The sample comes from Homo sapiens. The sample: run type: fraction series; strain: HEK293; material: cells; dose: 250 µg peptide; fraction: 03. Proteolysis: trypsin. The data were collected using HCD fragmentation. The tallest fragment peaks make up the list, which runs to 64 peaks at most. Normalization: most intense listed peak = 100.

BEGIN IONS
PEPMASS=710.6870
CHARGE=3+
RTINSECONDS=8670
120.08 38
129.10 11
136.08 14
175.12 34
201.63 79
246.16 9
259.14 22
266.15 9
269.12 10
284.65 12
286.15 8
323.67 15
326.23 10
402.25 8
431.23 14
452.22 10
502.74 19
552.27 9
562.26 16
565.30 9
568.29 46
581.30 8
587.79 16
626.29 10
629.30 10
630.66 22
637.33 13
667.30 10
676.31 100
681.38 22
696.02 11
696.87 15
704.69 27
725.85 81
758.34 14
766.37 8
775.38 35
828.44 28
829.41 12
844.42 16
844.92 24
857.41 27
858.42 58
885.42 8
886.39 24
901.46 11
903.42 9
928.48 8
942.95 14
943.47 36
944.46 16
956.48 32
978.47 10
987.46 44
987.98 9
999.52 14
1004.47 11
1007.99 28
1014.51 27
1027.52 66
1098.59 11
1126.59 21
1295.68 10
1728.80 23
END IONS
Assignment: [Gln->pyro-Glu]-QEALREFVAVTGAEEDRAR, probability 99%
Mods: cyclisation to pyroglutamate on the N-terminus
Calculated monoisotopic mass: 2129.0501 Da
Observed mass: 2129.039 Da
Order not fixed by the main ion series: Q1-E2, A3-R5, E6-F7, G12-E14
Fragment matches: 120.08: immonium F; 175.12: y1; 201.63: y3²⁺; 246.16: y2; 259.14: y4²⁺; 286.15: int(RE); 323.67: y5²⁺; 402.25: y3; 452.22: y8²⁺; 502.74: y9²⁺; 552.27: y10²⁺; 581.30: b5; 587.79: y11²⁺; 629.30: y5-NH3; 630.66: y17³⁺; 637.33: y12²⁺; 704.69: p-H2O³⁺; 758.34: y6-NH3; 766.37: y14-H2O²⁺; 829.41: a7; 844.42: y15-H2O²⁺; 844.92: y15-NH3²⁺; 857.41: b7; 886.39: y8-NH3; 901.46: y16-NH3²⁺; 903.42: y8; 928.48: a8; 942.95: b17²⁺; 956.48: b8; 978.47: b18²⁺; 999.52: a9; 1004.47: y9; 1027.52: b9; 1098.59: a10; 1126.59: b10; 1728.80: b16